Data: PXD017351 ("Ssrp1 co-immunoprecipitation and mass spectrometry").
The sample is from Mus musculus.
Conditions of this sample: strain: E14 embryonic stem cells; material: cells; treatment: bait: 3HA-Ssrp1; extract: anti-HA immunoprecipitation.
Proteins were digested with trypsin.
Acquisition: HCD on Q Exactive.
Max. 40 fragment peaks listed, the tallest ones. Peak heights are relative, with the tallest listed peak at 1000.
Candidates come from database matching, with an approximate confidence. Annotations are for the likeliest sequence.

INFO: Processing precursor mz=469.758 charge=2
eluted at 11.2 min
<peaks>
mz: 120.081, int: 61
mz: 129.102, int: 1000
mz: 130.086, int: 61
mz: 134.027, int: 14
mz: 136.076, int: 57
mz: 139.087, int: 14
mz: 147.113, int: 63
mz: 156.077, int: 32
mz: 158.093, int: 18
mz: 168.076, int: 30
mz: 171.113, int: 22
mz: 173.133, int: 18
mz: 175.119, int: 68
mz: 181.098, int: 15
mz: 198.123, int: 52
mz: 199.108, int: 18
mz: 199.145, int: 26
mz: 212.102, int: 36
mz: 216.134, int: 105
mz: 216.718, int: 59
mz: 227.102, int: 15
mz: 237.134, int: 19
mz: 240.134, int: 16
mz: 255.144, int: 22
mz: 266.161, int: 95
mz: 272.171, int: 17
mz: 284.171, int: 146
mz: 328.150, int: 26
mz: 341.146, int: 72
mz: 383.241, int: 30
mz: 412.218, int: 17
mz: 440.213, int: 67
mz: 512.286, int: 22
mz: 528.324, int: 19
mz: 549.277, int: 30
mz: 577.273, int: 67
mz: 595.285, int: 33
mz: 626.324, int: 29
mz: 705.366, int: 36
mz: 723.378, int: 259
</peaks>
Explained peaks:
y1 +K	147.113
y2 +H	284.171
y3 +V	383.241
y4 +E	512.286
y5 +N	626.324
y6 +P	723.378
b2 +SK	216.134
y1-H2O	129.102
y1-NH3	130.086
y2-H2O	266.161
y6-H2O	705.366
b2-H2O	198.123
b2-NH3	199.108
internal-PNE	341.146
internal-PNEV	440.213
internal-PNEVH	577.273
Top candidate: SKPNEVHK
How sure: 99%
Modified residues: none | Elemental formula: C40H67N13O13 | Intensity explained: 76% | From protein: Immunoglobulin heavy constant mu (Ighm, P01872) | Measured neutral mass: 937.501 Da | Cleavage: one end was not made by the enzyme | Order not shown by the fragments: S1-K2